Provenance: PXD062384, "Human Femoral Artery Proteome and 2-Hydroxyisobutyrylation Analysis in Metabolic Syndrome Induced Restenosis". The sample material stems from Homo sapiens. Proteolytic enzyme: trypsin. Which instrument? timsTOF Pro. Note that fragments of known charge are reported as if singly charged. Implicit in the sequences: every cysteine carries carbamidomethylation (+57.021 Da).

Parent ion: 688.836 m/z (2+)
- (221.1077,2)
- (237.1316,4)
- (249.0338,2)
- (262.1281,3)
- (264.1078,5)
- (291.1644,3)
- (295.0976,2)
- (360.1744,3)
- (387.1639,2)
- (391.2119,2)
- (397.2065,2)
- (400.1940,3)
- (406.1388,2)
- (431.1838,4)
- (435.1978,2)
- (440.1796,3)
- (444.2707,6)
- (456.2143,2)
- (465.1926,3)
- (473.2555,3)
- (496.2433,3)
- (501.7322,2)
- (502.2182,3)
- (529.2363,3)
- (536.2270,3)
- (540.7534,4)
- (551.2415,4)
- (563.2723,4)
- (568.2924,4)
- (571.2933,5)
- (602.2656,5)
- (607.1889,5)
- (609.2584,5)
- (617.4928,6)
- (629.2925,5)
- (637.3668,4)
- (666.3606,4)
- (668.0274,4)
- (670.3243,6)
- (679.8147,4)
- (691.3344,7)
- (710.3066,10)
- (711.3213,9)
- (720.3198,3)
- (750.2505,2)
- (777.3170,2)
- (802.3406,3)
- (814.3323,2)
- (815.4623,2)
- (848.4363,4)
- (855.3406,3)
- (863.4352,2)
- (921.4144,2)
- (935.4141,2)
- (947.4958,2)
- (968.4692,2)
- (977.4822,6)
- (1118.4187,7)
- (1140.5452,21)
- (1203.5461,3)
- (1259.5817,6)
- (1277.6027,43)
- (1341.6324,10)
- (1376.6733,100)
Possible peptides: {"VHYETALAESEK": "90%"}
Molecular formula: C60H93N15O22; Calculated mass: 1375.6620 Da; Source protein: Dystonin (DST, Q03001); Observed mass: 1375.657 Da; Stretches of unproven order: T5-L7, A8-K12
Fragment ions: 1376.6733 (prec), 1277.6027 (y11), 1140.5452 (y10), 977.4822 (y9), 1259.5817 (y11-H2O), 237.1316 (b2), 848.4363 (y8), 563.2723 (y5), 529.2363 (b4), 400.1940 (b3)